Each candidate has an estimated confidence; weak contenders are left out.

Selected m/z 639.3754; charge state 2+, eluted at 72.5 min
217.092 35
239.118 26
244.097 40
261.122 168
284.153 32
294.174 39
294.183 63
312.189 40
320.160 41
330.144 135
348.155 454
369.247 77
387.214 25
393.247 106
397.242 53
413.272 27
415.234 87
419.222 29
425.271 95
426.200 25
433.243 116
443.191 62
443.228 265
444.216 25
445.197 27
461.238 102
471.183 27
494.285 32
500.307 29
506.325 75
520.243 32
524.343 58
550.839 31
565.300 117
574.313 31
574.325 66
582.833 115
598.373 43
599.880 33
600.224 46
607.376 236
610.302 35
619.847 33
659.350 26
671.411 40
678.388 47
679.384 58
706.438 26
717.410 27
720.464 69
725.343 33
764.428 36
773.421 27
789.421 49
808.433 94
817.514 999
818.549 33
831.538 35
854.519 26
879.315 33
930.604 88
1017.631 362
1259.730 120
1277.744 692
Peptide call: IM[Oxidation]SIPTLLVFK
Certainty: 0.99
PTMs: oxidation on M2
Error: -8.0 ppm
Bonds covered: 9 of 10
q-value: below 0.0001
Neutral mass: 1276.736 Da
Residues whose order the peaks leave open: F10-K11
Peak annotations:
217.092 35 n/a
239.118 26 n/a
244.097 40 n/a
261.122 168 b2+
284.153 32 n/a
294.174 39 n/a
294.183 63 y2+
312.189 40 IPT internal
320.160 41 a3+
330.144 135 b3-H2O+
348.155 454 b3+
369.247 77 n/a
387.214 25 n/a
393.247 106 y3+
397.242 53 b4-CH4SO+
413.272 27 n/a
415.234 87 n/a
419.222 29 n/a
425.271 95 IPTL internal
426.200 25 n/a
433.243 116 a4+
443.191 62 n/a
443.228 265 b4-H2O+
444.216 25 n/a
445.197 27 n/a
461.238 102 b4+
471.183 27 n/a
494.285 32 n/a
500.307 29 y9-H2O++
506.325 75 y4+
520.243 32 n/a
524.343 58 PTLLV internal
550.839 31 y10-CH4SO++
565.300 117 n/a
574.313 31 n/a
574.325 66 y10-NH3++
582.833 115 y10++
598.373 43 n/a
599.880 33 n/a
600.224 46 n/a
607.376 236 precursor-CH4SO++
610.302 35 n/a
619.847 33 n/a
659.350 26 b6+
671.411 40 PTLLVF internal
678.388 47 n/a
679.384 58 n/a
706.438 26 n/a
717.410 27 n/a
720.464 69 y6+
725.343 33 n/a
764.428 36 n/a
773.421 27 n/a
789.421 49 n/a
808.433 94 n/a
817.514 999 y7+
818.549 33 n/a
831.538 35 n/a
854.519 26 n/a
879.315 33 n/a
930.604 88 y8+
1017.631 362 y9+
1259.730 120 n/a
1277.744 692 precursor+

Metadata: Cleavage enzyme: trypsin.